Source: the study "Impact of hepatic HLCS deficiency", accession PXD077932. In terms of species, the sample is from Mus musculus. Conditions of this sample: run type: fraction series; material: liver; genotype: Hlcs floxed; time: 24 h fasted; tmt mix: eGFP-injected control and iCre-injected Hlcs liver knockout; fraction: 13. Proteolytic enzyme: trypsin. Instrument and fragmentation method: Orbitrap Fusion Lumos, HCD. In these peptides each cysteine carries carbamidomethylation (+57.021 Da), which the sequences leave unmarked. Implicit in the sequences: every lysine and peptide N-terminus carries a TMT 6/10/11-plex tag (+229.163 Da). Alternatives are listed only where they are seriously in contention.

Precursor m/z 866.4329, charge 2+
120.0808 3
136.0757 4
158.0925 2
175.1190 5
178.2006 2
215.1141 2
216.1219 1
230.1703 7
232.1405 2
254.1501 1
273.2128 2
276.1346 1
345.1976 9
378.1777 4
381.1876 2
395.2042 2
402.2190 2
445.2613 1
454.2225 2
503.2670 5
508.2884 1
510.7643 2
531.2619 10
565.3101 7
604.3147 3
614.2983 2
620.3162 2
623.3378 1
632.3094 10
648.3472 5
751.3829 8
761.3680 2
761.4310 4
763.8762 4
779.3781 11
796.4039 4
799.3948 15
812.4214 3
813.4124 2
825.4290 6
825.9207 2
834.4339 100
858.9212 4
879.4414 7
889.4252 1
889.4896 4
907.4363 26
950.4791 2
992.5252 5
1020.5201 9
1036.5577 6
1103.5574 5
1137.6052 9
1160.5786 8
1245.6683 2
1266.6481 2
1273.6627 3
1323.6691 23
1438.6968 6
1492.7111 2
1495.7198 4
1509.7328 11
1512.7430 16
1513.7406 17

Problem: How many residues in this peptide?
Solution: It has 13 residues.

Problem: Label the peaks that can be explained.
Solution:
imm. F	120.0808
imm. Y	136.0757
y1-NH3	158.0925
y1	175.1190
y2-NH3	215.1141
whole tag	230.1703
y2	232.1405
b1	345.1976
y3-NH3	378.1777
y3	395.2042
b2	402.2190
a3	503.2670
y4	508.2884
b3	531.2619
y5	565.3101
a4	604.3147
b4-H2O	614.2983
b4	632.3094
y6-CH4SO	648.3472
a5	751.3829
b5-H2O	761.3680
y7-CH4SO	761.4310
b5	779.3781
y7	825.4290
prec-CH4SO 2+	834.4339
a6	879.4414
b6-H2O	889.4252
y8-CH4SO	889.4896
b6	907.4363
a7	992.5252
b7	1020.5201
y9-CH4SO	1036.5577
b8-CH4SO	1103.5574
y10-CH4SO	1137.6052
b9-CH4SO	1160.5786
y11-CH4SO	1266.6481
b10-CH4SO	1273.6627
y12-CH4SO	1323.6691

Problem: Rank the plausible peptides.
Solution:
#1 DGETFQLM[Oxidation]GLYGR, probability 99%

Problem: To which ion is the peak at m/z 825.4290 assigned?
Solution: The peak at m/z 825.4290 is the ion y7, which here means the last 7 residues (LMGLYGR), charge 1+.

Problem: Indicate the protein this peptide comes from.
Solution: Major urinary protein 11 (Mup11, P04938), residues 129 to 141 (shared; other genes: 17).

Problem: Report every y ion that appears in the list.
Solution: y1, y2, y3, y4, y5 and y7.